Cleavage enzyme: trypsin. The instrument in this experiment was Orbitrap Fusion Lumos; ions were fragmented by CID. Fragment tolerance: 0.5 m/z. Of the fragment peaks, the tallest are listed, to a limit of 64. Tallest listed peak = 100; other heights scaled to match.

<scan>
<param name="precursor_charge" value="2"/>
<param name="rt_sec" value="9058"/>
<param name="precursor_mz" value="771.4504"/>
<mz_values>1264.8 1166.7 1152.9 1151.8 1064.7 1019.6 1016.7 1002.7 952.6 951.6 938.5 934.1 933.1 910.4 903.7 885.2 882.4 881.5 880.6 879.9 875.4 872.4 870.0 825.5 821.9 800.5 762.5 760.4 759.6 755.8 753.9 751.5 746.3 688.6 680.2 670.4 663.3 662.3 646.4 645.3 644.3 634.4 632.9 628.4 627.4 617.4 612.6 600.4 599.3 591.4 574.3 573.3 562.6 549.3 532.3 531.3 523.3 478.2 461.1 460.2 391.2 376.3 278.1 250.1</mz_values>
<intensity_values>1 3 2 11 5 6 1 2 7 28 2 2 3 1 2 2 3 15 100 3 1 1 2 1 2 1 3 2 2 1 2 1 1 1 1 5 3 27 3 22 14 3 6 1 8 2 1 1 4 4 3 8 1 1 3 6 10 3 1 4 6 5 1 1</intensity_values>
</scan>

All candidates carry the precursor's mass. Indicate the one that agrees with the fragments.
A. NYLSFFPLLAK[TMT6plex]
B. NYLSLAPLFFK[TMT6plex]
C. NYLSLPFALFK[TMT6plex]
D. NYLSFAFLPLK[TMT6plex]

B, which is NYLSLAPLFFK[TMT6plex]. Counting the matched b and y ions gives 9 for A, 18 for B, 14 for C and 9 for D.

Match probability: 99%
Peak labels:
  376.3 y1
  391.2 b3
  460.2 b4-18
  461.1 b4-18+i
  478.2 b4
  523.3 y2
  573.3 b5-18
  591.4 b5
  632.9 y9^2
  634.4 a6
  644.3 b6-18
  645.3 b6-17
  646.4 b6-17+i
  662.3 b6
  663.3 b6+i
  670.4 y3
  762.5 prec-18^2
  880.6 y5
  881.5 y5+i
  951.6 y6
  952.6 y6+i
  1019.6 b9
  1064.7 y7
  1151.8 y8
  1152.9 y8+i
  1166.7 b10